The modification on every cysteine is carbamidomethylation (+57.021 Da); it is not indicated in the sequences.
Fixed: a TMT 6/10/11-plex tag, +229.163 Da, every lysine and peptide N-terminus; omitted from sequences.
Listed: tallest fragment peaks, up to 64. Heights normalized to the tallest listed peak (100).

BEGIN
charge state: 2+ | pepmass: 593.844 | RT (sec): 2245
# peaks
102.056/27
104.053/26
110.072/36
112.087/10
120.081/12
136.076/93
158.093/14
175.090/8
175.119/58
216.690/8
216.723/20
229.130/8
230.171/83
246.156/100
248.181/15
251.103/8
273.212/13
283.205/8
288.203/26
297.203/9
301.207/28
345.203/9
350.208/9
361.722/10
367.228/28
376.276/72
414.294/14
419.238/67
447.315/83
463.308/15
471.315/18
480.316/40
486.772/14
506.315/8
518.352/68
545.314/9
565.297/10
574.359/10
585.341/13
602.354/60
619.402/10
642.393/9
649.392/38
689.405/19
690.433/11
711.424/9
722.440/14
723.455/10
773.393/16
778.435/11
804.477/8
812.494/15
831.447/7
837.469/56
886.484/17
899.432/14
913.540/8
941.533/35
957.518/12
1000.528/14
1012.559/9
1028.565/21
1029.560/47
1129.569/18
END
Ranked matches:
1. ALGMPLEAR [99%]
Formula: C49[13C]4H92N13[15N]O14S
Backbone bonds with an ion: 7 of 8
Residues whose order the peaks leave open: P5-L6
Assigned peaks: 102.056 [E immonium] | 104.053 [M immonium] | 112.087 [R-NH3 immonium] | 158.093 [y1-NH3] | 175.119 [y1] | 229.130 [y2-NH3] | 230.171 [tag ion] | 246.156 [y2] | 273.212 [a1] | 301.207 [b1] | 414.294 [b2] | 471.315 [b3] | 574.359 [a4] | 585.341 [y5] | 602.354 [b4] | 773.393 [y7] | 812.494 [b6] | 886.484 [y8] | 913.540 [a7] | 941.533 [b7] | 1012.559 [b8]

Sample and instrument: The sample was sourced from Rattus norvegicus. Digestion: trypsin. These are HCD spectra acquired on Q Exactive HF.